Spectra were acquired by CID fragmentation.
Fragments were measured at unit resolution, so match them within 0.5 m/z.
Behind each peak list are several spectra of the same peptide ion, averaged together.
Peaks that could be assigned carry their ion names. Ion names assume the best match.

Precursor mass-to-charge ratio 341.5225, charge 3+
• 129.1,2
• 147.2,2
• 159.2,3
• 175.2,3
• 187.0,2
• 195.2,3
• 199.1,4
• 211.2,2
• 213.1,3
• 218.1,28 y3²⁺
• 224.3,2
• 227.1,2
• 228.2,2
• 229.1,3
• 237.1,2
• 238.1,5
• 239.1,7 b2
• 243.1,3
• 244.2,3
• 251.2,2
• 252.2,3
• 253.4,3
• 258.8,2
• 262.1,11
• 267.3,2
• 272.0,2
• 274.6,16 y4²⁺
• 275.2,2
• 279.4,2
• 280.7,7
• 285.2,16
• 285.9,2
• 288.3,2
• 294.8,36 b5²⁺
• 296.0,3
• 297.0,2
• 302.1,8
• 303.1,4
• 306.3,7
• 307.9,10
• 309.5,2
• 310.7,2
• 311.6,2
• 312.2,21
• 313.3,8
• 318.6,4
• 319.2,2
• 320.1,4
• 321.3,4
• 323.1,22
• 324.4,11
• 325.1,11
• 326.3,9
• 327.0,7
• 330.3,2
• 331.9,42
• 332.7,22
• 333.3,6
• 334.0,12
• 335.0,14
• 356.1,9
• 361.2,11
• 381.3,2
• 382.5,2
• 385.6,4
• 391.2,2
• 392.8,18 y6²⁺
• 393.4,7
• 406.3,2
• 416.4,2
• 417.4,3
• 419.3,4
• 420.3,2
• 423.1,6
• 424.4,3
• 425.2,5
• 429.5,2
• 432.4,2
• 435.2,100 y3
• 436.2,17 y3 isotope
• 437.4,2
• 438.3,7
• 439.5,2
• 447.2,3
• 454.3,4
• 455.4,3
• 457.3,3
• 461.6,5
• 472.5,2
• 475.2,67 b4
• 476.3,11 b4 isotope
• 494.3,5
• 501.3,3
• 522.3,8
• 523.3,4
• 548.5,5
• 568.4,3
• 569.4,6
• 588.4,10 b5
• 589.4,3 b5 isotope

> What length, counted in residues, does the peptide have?
Residues: 8.

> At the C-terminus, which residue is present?
Arginine, i.e. R.

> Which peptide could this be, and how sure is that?
THVHIPYR (confidence 90%)

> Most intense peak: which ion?
The ion y3 accounts for m/z 435.2: the last 3 residues (PYR), charge 1+.

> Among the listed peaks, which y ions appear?
y3, y4 and y6.

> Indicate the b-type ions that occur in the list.
b2, b4 and b5.

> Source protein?
Casein kinase I homolog hhp2 (hhp2, P40236), residues 162 to 169.